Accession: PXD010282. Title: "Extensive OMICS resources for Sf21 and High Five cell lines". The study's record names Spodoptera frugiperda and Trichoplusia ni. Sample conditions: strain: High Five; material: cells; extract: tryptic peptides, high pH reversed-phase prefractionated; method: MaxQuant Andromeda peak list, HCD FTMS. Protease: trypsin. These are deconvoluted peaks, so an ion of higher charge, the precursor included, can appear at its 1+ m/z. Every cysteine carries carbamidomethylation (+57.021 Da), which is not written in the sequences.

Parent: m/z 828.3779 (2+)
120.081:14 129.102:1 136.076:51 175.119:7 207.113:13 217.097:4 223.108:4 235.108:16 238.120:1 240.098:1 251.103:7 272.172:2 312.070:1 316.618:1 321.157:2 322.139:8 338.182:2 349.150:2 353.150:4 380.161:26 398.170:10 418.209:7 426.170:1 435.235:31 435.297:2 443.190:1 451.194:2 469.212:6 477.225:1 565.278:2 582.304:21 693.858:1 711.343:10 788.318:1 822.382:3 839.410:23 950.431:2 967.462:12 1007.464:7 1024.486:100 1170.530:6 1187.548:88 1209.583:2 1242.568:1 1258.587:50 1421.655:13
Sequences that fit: {"FSYAYGQQEFPYR": "near certain, 99%"}
Molecular formula: C79H102N18O22
Calculated mass: 1654.7416 Da
Mass error: -0.2 ppm
Share of listed intensity explained: 96%
Bond coverage: 11 of 12
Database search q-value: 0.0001
Precursor neutral mass: 1654.741 Da
Stretches of unproven order: F1-S2
Identified fragments: 120.081 immonium F, 136.076 immonium Y, 175.119 y1, 207.113 a2, 217.097 b2-18, 223.108 SY-28 internal, 235.108 b2, 251.103 SY internal, 321.157 y2-17, 322.139 SYA internal, 338.182 y2, 349.150 YGQ internal, 380.161 b3-18, 398.170 b3, 418.209 y3-17, 435.235 y3, 443.190 GQQE internal, 451.194 b4-18, 469.212 b4, 565.278 y4-17, 582.304 y4, 711.343 y5, 822.382 y6-17, 839.410 y6, 950.431 y7-17, 967.462 y7, 1007.464 y8-17, 1024.486 y8, 1170.530 y9-17, 1187.548 y9, 1258.587 y10, 1421.655 y11